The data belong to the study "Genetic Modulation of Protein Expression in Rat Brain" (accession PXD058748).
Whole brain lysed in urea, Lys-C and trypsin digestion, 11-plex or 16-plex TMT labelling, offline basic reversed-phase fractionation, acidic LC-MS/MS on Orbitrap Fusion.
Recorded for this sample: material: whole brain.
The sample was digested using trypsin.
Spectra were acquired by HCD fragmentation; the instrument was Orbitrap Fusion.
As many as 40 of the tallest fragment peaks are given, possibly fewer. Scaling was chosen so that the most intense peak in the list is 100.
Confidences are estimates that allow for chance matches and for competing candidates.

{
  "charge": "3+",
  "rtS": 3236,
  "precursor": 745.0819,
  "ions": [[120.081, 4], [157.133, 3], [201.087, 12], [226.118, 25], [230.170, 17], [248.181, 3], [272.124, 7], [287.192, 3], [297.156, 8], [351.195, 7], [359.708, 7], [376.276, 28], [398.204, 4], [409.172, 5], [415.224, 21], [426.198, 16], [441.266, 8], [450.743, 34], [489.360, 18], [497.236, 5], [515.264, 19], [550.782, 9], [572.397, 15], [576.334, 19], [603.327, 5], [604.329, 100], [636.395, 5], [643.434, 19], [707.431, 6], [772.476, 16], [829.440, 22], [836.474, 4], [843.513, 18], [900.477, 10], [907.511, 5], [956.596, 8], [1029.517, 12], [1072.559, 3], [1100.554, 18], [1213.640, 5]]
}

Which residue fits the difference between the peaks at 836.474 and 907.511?
Difference 71.037, in line with alanine (A) (residue mass 71.037).

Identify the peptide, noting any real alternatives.
(+229.16)-GPGYPQAEALLAEAM(+15.99)LK(+229.16) 0.99

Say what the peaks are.
201.087 -> internal-AE, 226.118 -> internal-PQ, 230.170 -> intact tag, 272.124 -> internal-AEA, 287.192 -> b1, 297.156 -> internal-PQA, 376.276 -> y1, 426.198 -> internal-PQAE, 441.266 -> b3, 489.360 -> y2, 497.236 -> internal-PQAEA, 572.397 -> y3-CH4SO, 576.334 -> a4, 604.329 -> b4, 636.395 -> y3, 643.434 -> y4-CH4SO, 707.431 -> y4, 772.476 -> y5-CH4SO, 829.440 -> b6, 836.474 -> y5, 843.513 -> y6-CH4SO, 900.477 -> b7, 907.511 -> y6, 956.596 -> y7-CH4SO, 1029.517 -> b8, 1072.559 -> a9, 1100.554 -> b9, 1213.640 -> b10

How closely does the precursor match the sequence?
Taking 745.0816 as the calculated m/z, the error equals +0.4 ppm.

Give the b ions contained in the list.
b1, b3, b4, b6, b7, b8, b9 and b10.

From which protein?
Endophilin-A1 (Sh3gl2, O35179), residues 83 to 99.